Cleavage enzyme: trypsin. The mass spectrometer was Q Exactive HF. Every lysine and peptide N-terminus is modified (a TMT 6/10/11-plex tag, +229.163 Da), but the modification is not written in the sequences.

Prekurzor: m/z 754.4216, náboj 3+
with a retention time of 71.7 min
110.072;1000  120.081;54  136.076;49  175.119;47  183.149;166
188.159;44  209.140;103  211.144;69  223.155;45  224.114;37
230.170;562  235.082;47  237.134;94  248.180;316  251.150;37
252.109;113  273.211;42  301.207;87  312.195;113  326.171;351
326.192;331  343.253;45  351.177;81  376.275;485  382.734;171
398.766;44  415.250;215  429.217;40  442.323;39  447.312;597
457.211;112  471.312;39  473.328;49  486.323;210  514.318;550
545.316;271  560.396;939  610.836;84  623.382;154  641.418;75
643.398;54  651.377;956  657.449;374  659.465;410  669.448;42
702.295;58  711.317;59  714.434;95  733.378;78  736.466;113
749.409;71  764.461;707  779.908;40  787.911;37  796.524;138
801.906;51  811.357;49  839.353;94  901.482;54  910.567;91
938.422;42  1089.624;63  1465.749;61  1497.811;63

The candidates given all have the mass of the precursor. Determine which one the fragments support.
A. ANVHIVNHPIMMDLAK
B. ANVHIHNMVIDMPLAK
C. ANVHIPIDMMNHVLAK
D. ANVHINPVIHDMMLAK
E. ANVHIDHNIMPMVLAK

C, ANVHIPIDMMNHVLAK. Matches (b and y ions) = 12 for A, 13 for B, 22 for C, 12 for D and 15 for E.

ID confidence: 99%
Peak labels: 110.072 (immonium H), 651.377 (b_4), 560.396 (y_3), 764.461 (b_5), 447.312 (y_2), 230.170 (intact tag), 514.318 (b_3), 376.275 (y_1), 659.465 (y_4), 326.171 (internal PID), 326.192 (b_4²⁺), 545.316 (b_8²⁺), 415.250 (b_2), 486.323 (a_3), 382.734 (b_5²⁺), 183.149 (internal IP-CO), 623.382 (a_4), 796.524 (y_5), 252.109 (internal NH), 736.466 (a_5), 457.211 (internal PIDM), 209.140 (internal VH-CO), 237.134 (internal VH), 910.567 (y_6), 301.207 (b_1), 610.836 (b_9²⁺), 351.177 (internal NVH), 733.378 (b_11²⁺), 749.409 (y_11²⁺), 211.144 (internal IP), 1089.624 (b_8), 1497.811 (y_11), 1465.749 (b_11), 702.295 (internal PIDMMN), 801.906 (b_12²⁺), 223.155 (internal HI-CO), 398.766 (y_5²⁺), 273.211 (a_1), 224.114 (internal NH-CO), 251.150 (internal HI)